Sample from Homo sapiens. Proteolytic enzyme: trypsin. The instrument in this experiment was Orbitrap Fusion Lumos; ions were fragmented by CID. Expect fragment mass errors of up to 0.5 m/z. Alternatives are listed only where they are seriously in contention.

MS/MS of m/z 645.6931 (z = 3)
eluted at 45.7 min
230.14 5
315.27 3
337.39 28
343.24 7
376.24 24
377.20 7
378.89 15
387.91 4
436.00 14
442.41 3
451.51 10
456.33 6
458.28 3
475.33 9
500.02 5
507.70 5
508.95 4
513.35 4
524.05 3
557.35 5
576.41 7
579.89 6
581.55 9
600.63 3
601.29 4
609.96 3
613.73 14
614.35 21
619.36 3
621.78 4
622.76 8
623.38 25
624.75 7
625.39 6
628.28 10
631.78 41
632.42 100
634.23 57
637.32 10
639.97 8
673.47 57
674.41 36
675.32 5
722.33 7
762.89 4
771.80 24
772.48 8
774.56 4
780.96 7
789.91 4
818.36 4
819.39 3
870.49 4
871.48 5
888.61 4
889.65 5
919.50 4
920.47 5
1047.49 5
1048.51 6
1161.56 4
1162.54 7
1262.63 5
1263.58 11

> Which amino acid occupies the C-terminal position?
It is lysine (K).

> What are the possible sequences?
(+229.16)-EVVC(+57.02)TTQNTPTVK(+229.16)
Reliability: almost certain, 99%

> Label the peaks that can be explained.
y4 (673.47) | b9²⁺ (631.78) | y4²⁺ (337.39) | b12-H2O²⁺ or b12-NH3²⁺ (771.80) | y1 (376.24) | y6-H2O²⁺ (436.00) | b6-H2O²⁺ (451.51) | y2 (475.33) | b8²⁺ (581.55) | precursor-H2O³⁺ (639.97) | y1 13C (377.20) | y3 (576.41) | b3 (557.35) | b7 (1047.49) | b9 (1262.63) | y5 (774.56) | y6 (888.61) | b8 (1161.56) | b6 (919.50) | b5 (818.36) | y9²⁺ (609.96)

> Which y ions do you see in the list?
y1, y2, y3, y4, y5, y6 and y9.

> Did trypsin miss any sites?
No, none.

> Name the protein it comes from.
RecQ-like DNA helicase BLM (BLM, P54132), residues 117 to 129.